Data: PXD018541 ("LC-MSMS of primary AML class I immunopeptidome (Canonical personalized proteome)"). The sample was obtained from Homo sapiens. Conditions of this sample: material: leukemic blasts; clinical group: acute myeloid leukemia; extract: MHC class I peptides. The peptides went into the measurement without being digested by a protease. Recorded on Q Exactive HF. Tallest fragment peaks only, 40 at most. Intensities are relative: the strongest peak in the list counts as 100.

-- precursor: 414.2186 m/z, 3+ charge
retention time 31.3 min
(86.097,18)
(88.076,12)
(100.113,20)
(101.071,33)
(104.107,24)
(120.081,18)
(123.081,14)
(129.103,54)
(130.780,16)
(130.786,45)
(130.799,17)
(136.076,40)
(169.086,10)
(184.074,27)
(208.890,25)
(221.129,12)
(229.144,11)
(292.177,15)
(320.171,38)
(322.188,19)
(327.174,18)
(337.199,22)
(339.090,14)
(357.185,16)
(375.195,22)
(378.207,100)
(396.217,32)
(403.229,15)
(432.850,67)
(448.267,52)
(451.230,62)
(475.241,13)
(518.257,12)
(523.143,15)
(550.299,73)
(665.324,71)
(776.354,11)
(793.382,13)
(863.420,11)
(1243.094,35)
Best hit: RYKQDVERF, high
Precursor mass error: -1.6 ppm; Explained intensity: 39%; Backbone bonds with an ion: 6 of 8; Taxon: Homo sapiens
Fragment ions: imm. Q (101.07); imm. F (120.08); imm. Y (136.08); a2 (292.18); b2 (320.17); y2 (322.19); b3 (448.27); y3 (451.23); y4 (550.30); y5 (665.32); y6-NH3 (776.35); y6 (793.38)